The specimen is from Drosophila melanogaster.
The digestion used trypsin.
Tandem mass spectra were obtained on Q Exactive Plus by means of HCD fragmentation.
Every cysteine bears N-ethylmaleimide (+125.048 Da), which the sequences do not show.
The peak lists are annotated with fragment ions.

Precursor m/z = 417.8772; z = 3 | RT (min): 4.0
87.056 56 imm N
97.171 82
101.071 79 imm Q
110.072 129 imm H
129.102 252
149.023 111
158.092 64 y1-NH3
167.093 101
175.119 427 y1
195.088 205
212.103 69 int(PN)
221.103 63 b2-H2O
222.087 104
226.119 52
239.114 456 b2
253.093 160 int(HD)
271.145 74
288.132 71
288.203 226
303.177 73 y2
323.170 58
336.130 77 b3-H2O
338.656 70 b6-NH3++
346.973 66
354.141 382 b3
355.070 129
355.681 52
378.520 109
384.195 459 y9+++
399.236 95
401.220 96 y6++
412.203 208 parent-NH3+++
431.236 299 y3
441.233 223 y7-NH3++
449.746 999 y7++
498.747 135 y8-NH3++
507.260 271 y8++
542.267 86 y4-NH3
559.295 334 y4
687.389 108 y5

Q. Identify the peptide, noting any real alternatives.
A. THDPNKQQQR
Match confidence: very strong, 99%